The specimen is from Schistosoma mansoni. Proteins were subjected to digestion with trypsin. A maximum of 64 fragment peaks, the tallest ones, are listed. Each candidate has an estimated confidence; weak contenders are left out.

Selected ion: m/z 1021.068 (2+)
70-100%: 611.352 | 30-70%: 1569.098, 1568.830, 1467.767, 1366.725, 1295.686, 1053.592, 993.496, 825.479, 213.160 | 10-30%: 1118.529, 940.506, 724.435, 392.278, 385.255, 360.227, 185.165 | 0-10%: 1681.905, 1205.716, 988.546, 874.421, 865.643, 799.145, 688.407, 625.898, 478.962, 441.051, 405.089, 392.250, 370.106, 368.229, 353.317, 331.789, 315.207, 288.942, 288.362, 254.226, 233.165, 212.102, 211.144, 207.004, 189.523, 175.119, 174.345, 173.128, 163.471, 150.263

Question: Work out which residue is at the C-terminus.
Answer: Arginine, i.e. R.

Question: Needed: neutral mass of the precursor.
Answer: The value is 2040.121 Da, the product of (m/z − 1.00728) and 2.

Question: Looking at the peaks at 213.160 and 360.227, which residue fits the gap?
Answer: The gap is 147.067, which matches phenylalanine (F), residue mass 147.068.

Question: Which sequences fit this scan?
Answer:
  VLFITTANQLDTIPEPLR 99%

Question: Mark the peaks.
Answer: y5 = 611.352; y14 = 1568.830; y11 = 1295.686; b2 = 213.160; y7 = 825.479; y9 = 1053.592; y12 = 1366.725; y13 = 1467.767; y3 = 385.255; b3 = 360.227; y8 = 940.506; a2 = 185.165; y6 = 724.435; y15 = 1681.905; y3-NH3 = 368.229; y1 = 175.119; b9 = 988.546; IP internal = 211.144

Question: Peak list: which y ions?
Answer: y1, y3, y5, y6, y7, y8, y9, y11, y12, y13, y14 and y15.

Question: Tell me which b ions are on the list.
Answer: b2, b3 and b9.

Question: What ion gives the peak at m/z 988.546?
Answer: The ion b9 accounts for m/z 988.546: the first 9 residues (VLFITTANQ), charge 1+.

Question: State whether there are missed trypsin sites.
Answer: None.